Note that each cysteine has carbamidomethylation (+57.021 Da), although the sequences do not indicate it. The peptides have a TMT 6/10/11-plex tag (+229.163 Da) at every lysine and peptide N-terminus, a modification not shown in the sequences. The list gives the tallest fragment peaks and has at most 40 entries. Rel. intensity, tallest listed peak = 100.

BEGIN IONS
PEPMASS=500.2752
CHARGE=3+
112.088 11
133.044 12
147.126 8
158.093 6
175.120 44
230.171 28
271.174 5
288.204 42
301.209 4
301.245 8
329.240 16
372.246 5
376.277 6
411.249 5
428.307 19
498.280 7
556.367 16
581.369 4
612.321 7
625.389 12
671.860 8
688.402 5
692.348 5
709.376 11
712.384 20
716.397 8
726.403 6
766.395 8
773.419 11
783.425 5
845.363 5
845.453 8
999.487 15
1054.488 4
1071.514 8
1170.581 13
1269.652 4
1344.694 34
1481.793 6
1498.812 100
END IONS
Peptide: VVAGCGPNSPRR - 0.99
Mods: only the fixed ones
Bonds covered: 6 of 11
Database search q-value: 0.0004
Protein match: Acetoacetyl-CoA reductase (phaB, P14697)
Protein's organism: Cupriavidus necator
Observed mass: 1497.804 Da
Order not shown by the fragments: A3-G4, P7-R11
Identified fragments:
112.088 → imm. R-NH3
133.044 → imm. C(cam)
158.093 → y1-NH3
175.120 → y1
230.171 → intact tag
301.245 → a1
329.240 → b1
411.249 → y3-NH3
428.307 → b2
498.280 → y4-NH3
556.367 → b4
612.321 → y5-NH3
688.402 → a5
709.376 → y6-NH3
716.397 → b5
726.403 → y6
766.395 → y7-NH3
773.419 → b6
783.425 → y7
1054.488 → y10-NH3
1071.514 → y10
1170.581 → y11
1498.812 → p

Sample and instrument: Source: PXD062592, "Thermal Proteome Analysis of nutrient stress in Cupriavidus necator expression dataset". The sample comes from Cupriavidus necator H16. Sample conditions: strain: H16; material: cells. Enzymatic digestion was performed using trypsin. MS used: Q Exactive. Peaks come from MaxQuant's processed lists, in which most multiply charged fragments are given as 1+.